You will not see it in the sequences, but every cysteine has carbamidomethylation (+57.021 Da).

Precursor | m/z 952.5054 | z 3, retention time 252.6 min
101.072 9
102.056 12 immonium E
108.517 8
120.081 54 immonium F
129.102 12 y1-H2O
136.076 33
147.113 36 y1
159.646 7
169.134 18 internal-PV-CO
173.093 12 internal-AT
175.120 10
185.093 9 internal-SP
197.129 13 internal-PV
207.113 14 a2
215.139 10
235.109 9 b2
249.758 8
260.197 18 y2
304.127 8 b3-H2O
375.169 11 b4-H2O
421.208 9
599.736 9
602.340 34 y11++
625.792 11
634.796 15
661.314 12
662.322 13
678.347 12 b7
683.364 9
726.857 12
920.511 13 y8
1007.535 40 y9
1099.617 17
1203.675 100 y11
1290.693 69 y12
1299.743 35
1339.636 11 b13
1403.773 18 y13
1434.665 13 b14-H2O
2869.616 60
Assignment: SFSATALNM(ox)LESALLSPVSSMESLLLK [90%]
Mass error: +8.3 ppm; Explained intensity: 65%; Protein match: HEAT repeat-containing protein 3 (HEATR3, Q7Z4Q2); Residues: 224-250; Species: Homo sapiens; Measured neutral mass: 2854.494 Da

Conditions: The analysed material came from Homo sapiens. Experimental condition: material: cell line; strain: TOV112D. The protein sample was treated with trypsin for digestion. MS2 fragmentation method: HCD.